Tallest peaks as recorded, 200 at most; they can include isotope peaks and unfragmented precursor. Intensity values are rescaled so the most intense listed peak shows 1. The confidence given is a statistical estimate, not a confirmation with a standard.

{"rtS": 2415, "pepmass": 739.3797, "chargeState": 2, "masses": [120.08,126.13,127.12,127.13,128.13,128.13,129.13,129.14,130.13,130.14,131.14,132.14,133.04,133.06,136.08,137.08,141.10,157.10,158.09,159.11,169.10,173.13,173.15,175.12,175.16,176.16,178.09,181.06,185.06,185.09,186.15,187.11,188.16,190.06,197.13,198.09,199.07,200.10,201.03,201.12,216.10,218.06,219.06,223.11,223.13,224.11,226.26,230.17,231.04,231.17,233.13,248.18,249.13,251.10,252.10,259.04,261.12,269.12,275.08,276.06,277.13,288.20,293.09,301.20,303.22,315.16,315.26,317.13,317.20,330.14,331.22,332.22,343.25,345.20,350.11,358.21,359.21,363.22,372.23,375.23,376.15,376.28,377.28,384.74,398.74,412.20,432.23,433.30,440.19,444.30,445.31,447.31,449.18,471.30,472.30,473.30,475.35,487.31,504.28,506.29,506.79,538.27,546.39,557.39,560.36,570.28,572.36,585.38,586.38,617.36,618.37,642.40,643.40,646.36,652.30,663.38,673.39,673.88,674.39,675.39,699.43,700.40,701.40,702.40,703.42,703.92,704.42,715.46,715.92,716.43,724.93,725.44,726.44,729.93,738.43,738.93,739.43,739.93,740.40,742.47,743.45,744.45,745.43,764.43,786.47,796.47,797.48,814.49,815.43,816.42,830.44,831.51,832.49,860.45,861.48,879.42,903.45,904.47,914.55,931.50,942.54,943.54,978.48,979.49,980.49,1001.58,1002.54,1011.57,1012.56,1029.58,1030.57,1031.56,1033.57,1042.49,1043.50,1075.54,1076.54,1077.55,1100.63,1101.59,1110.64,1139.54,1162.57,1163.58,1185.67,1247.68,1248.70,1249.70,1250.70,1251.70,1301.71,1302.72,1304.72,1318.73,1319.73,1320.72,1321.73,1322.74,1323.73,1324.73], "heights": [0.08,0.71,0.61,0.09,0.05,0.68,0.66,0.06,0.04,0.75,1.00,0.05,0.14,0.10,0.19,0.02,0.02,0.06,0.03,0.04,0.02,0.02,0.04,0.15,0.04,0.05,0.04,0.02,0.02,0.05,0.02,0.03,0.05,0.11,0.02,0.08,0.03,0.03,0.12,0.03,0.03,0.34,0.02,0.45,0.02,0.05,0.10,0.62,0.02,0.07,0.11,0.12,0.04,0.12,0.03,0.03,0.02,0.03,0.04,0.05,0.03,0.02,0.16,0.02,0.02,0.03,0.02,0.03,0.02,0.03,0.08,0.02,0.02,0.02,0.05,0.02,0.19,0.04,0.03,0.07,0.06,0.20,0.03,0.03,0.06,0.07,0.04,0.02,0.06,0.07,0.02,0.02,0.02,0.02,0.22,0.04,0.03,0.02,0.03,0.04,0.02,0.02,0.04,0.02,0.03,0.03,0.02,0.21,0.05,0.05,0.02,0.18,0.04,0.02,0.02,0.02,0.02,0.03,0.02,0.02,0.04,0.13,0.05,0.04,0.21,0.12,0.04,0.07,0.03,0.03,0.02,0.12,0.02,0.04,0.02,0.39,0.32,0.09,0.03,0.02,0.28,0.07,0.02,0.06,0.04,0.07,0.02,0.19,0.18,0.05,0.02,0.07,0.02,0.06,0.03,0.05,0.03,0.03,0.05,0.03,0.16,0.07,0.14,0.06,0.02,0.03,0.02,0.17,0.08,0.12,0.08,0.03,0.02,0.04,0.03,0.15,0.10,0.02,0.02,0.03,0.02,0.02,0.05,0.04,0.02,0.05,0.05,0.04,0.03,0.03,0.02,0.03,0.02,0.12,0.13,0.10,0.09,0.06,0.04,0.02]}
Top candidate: (+229.16)-EILGTAQSVGC(+57.02)N, very strong, 99%
PTMs: a TMT 6/10/11-plex tag on the N-terminus and carbamidomethylation on C11
Chemical formula: C58[13C]4H105N16[15N]O22S
Calculated monoisotopic mass: 1476.7445 Da
Precursor error: +0.2 ppm
Matched intensity: 51%
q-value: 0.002
Protein's organism: Homo sapiens
Peptide ends: one end was not made by the enzyme
Residues the ladder does not order: none
Fragment matches: 133.06: y1; 293.09: y2; 350.11: y3; 449.18: y4; 359.21: b1; 472.30: b2; 585.38: b3; 642.40: b4; 743.45: b5; 814.49: b6; 942.54: b7; 1029.58: b8; 1185.67: b10; 275.08: y2-H2O; 276.06: y2-NH3; 725.44: b5-H2O; 796.47: b6-H2O; 1011.57: b8-H2O; 331.22: a1; 444.30: a2; 557.39: a3; 715.46: a5; 914.55: a7; 1001.58: a8; 315.16: internal QSV; 317.13: internal VGC(+57.02); 133.04: immonium C(cam); 230.17: whole tag; 126.13: reporter ion; 127.12: reporter ion; 127.13: reporter ion; 128.13: reporter ion; 128.13: reporter ion; 129.13: reporter ion; 129.14: reporter ion; 130.13: reporter ion; 130.14: reporter ion; 131.14: reporter ion; 132.14: reporter ion isotope; 231.17: whole tag isotope; 332.22: a1 isotope; 445.31: a2 isotope; 473.30: b2 isotope; 586.38: b3 isotope; 643.40: b4 isotope; 726.44: b5-H2O isotope; 744.45: b5 isotope; 797.48: b6-H2O isotope; 943.54: b7 isotope; 1012.56: b8-H2O isotope

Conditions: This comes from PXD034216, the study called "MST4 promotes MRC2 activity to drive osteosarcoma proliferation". Sample origin: Homo sapiens. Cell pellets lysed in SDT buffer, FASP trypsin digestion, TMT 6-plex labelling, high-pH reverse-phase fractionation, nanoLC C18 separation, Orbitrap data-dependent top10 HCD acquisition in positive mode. Experimental condition: strain: SaOS-2; material: osteosarcoma cells; tmt mix: MST4 overexpression and empty vector control, three replicates each. Digestion enzyme: trypsin. The spectra come from Orbitrap Fusion, and fragmentation was by HCD.